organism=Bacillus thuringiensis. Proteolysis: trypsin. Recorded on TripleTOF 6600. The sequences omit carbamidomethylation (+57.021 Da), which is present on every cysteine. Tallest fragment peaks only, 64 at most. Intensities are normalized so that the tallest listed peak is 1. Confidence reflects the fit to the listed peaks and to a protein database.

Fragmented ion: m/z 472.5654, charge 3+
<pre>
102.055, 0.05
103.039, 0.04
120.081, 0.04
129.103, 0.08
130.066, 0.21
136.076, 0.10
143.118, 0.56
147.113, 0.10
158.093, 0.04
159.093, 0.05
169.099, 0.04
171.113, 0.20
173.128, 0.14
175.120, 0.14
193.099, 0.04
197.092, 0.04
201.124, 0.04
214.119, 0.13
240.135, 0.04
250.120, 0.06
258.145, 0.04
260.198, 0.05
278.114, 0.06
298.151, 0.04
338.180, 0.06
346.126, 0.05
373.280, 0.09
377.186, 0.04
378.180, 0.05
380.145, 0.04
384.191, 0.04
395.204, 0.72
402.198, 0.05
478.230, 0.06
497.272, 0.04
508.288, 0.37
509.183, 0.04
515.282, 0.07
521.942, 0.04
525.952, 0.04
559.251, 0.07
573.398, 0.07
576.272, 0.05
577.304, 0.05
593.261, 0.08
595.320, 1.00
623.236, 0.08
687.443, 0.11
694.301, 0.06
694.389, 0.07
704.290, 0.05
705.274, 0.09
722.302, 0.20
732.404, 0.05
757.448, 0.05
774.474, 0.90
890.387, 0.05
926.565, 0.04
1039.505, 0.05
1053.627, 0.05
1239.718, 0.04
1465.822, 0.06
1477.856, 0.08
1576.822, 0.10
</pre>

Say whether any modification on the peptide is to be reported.
No, there is none to report.

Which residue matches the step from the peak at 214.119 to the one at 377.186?
The interval measures 163.067 and matches tyrosine (Y), residue mass 163.063.

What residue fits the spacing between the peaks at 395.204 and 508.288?
That is a gap of 113.084, so it matches leucine or isoleucine (L/I) (residue mass 113.084).

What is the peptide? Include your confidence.
VNYTDEVSIGYR, probability 99%

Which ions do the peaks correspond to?
102.06 [imm(E)], 136.08 [imm(Y)], 143.12 [IG-CO internal], 158.09 [y1-NH3+], 171.11 [IG internal], 173.13 [SI-CO internal], 175.12 [y1+], 197.09 [b2-NH3+], 201.12 [SI internal], 214.12 [b2+], 240.14 [SIG-H2O internal], 250.12 [NY-CO internal], 258.15 [SIG internal], 278.11 [NY internal], 338.18 [y2+], 346.13 [TDE internal], 377.19 [b3+], 378.18 [y3-NH3+], 380.15 [YTD internal], 395.20 [y3+], 478.23 [b4+], 508.29 [y4+], 577.30 [y5-H2O+], 593.26 [b5+], 595.32 [y5+], 694.30 [a6+], 694.39 [y6+], 704.29 [b6-H2O+], 705.27 [b6-NH3+], 722.30 [b6+], 890.39 [b8-H2O+], 1039.51 [y9+]

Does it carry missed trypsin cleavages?
No missed sites.